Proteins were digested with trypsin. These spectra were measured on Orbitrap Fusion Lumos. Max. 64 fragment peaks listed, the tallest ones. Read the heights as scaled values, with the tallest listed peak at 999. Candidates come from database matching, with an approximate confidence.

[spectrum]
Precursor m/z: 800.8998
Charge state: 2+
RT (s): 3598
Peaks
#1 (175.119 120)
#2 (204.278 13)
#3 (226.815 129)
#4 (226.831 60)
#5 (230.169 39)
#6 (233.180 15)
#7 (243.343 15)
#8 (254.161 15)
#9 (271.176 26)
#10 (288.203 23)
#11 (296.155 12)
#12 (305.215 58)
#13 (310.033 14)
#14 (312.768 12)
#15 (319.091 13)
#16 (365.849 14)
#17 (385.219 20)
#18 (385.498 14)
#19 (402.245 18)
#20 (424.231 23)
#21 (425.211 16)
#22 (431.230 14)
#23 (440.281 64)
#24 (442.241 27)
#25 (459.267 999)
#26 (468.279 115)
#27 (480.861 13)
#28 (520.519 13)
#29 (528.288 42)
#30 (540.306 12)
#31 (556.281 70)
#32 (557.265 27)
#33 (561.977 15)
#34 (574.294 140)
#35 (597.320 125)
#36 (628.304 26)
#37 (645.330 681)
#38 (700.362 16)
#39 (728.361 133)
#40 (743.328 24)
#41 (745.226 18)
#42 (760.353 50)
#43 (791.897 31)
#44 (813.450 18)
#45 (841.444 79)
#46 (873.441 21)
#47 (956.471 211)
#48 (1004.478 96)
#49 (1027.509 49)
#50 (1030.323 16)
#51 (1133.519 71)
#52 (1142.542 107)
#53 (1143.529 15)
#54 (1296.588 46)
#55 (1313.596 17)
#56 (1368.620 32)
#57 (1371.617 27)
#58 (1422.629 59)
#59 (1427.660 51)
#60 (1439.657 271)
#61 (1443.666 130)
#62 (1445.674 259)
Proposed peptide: (tmtpro)-YEMIDAN(deam)GNLR - 0.99
Modifications: a TMTpro tag on the N-terminus and deamidation on N7
Error: -2.3 ppm
Matched intensity: 69%
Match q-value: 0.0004
Assigned peaks: 175.119 is y1+ | 288.203 is y2+ | 402.245 is y3+ | 459.267 is y4+ | 574.294 is y5+ | 645.330 is y6+ | 760.353 is y7+ | 873.441 is y8+ | 1004.478 is y9+ | 1133.519 is y10+ | 468.279 is b1+ | 597.320 is b2+ | 728.361 is b3+ | 841.444 is b4+ | 956.471 is b5+ | 1027.509 is b6+ | 1142.542 is b7+ | 1313.596 is b9+ | 271.176 is y2-NH3+ | 385.219 is y3-NH3+ | 442.241 is y4-NH3+ | 557.265 is y5-NH3+ | 628.304 is y6-NH3+ | 743.328 is y7-NH3+ | 440.281 is a1+ | 700.362 is a3+ | 813.450 is a4+ | 791.897 is precursor-H2O++ | 305.215 is cleaved tag